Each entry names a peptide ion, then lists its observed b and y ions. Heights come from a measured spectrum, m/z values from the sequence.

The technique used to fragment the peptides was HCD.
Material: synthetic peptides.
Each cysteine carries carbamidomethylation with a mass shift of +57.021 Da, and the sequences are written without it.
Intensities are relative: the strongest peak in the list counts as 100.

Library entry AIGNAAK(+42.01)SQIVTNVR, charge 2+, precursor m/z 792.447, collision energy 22
(916.5211 100) (y8),
(489.2780 74) (y4),
(1157.6637 64) (y10),
(588.3464 56) (y5),
(1086.6266 50) (y9),
(700.3862 37) (y13++),
(701.4304 24) (y6),
(1228.7008 23) (y11),
(829.4890 20) (y7),
(1095.6157 20) (b11),
(388.2303 19) (y3),
(498.2671 11) (b6),
(1409.7747 10) (b14),
(175.1190 9) (y1),
(668.3726 8) (b7),
(427.2299 7) (b5),
(185.1284 5) (b2),
(242.1499 5) (b3)

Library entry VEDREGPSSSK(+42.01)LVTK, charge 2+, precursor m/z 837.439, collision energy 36
(248.1605 100) (y2),
(1214.5648 78) (b11),
(1327.6488 48) (b12),
(1044.4592 44) (b10),
(147.1128 38) (y1),
(347.2289 35) (y3),
(1426.7173 33) (b13),
(870.3952 16) (b8),
(629.2889 10) (b5),
(957.4272 10) (b9),
(607.7860 9) (b11++),
(686.3104 9) (b6),
(460.3130 8) (y4),
(229.1183 7) (b2),
(723.3834 7) (y13++),
(500.2463 6) (b4),
(664.3281 6) (b12++),
(665.8699 6) (y12++)

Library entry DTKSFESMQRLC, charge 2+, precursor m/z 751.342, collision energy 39
(1157.5078 100) (y9),
(794.3647 72) (y6),
(1070.4757 55) (y8),
(923.4073 46) (y7),
(179.0485 39) (y1),
(432.2089 30) (b4),
(448.2337 20) (y3),
(576.2922 20) (y4),
(707.3327 19) (y5),
(795.3519 19) (b7),
(217.0819 17) (b2),
(292.1326 16) (y2),
(345.1768 8) (b3),
(1285.6028 7) (y10),
(708.3199 5) (b6),
(643.3050 4) (y10++),
(579.2773 2) (b5),
(662.3217 1) (b11++)

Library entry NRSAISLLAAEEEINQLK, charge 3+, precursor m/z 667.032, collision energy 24
(463.7745 100) (b9++),
(428.2560 78) (b8++),
(742.4206 75) (b7),
(873.4677 62) (y7),
(1002.5102 59) (y8),
(502.2984 57) (y4),
(855.5047 52) (b8),
(744.4250 51) (y6),
(499.2931 46) (b10++),
(1073.5474 43) (y9),
(926.5418 35) (b9),
(615.3824 33) (y5),
(147.1128 30) (y1),
(1144.5845 29) (y10),
(371.7140 27) (b7++),
(692.8570 27) (b13++),
(629.3365 25) (b6),
(260.1969 24) (y2),
(563.8144 22) (b11++),
(628.3357 19) (b12++),
(997.5789 19) (b10),
(870.4498 17) (b16++),
(542.3045 16) (b5),
(388.2554 13) (y3),
(537.2773 13) (y9++),
(572.7958 10) (y10++),
(926.9918 10) (b17++),
(501.7588 8) (y8++),
(1126.6215 8) (b11),
(749.3990 6) (b14++),
(437.2375 3) (y7++),
(806.4205 3) (b15++),
(1257.6685 2) (y11)